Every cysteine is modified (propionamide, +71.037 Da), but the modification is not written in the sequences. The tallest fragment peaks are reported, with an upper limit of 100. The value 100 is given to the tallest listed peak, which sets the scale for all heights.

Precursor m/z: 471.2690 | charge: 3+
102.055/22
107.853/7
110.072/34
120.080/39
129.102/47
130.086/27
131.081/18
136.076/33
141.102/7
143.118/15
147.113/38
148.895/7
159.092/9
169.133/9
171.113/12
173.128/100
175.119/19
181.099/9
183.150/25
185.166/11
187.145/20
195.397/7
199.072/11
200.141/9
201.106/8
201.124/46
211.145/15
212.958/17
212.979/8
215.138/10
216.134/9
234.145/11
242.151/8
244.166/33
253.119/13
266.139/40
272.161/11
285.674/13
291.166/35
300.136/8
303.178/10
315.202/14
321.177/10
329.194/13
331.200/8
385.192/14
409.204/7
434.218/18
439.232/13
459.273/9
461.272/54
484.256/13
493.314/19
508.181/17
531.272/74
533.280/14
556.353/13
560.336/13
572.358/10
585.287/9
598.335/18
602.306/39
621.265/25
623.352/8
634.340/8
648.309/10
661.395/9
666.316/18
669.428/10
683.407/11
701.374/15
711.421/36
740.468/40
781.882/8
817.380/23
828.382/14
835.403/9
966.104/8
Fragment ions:
y1 +R: 175.119
y3 +AG: 303.178
y4 +M: 434.218
y5 +P: 531.272
y5++: 266.139
y6 +A: 602.306
y7 +V: 701.374
b5: 598.335
b6 +L: 711.421
y6-NH3: 585.287
b2-NH3: 211.145
Matches:
#1 KVVPCLVAPMAGR (99%)
Molecular formula: C62H110N18O15S2
Share of listed intensity explained: 20%
Organism: Bos taurus
Measured neutral mass: 1410.785 Da
Residues the ladder does not order: K1-C5, A11-G12

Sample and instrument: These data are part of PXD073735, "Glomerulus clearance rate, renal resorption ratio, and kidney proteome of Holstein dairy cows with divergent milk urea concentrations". The biological material was derived from Bos taurus. Proteins were digested with trypsin. Which instrument? Q Exactive HF.